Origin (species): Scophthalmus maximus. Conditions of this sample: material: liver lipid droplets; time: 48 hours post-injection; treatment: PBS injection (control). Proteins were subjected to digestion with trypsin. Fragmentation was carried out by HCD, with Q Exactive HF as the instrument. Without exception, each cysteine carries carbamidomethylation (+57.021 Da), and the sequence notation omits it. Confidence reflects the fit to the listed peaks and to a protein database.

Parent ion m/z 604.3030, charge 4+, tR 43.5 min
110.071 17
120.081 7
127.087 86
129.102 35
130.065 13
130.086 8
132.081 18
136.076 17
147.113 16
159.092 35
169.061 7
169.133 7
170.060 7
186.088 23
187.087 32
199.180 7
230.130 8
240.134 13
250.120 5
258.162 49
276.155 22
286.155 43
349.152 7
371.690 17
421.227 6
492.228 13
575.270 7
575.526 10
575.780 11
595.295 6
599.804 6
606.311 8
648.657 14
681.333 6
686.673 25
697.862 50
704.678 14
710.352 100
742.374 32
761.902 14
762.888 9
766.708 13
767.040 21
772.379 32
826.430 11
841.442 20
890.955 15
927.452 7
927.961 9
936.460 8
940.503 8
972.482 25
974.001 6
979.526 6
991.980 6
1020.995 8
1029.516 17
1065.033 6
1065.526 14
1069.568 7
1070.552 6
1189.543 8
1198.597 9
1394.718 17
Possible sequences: {"VWANYEEKPVEEVVHLSEEK": 0.99}
Mods: none
Formula: C109H164N26O36
Calculated mass: 2413.1802 Da
Mass error: +1.1 ppm
Bonds covered: 15 of 19
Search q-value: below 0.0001
Precursor neutral mass: 2413.183 Da
Labelled peaks:
110.071  immonium H
129.102  y1-H2O
130.086  y1-NH3
136.076  immonium Y
147.113  y1
159.092  immonium W
186.088  internal-AN
258.162  a2
276.155  y2
286.155  b2
349.152  internal-ANY
371.690  y6++
421.227  y7++
492.228  y4
599.804  y10++
648.657  y16+++
686.673  y17+++
697.862  y12++
710.352  y18+++
742.374  y6
761.902  y13++
772.379  y19+++
826.430  y14++
841.442  y7
890.955  y15++
940.503  y8
972.482  y16++
1020.995  y17-NH3++
1029.516  y17++
1065.033  y18++
1065.526  y18++ isotope
1198.597  y10
1394.718  y12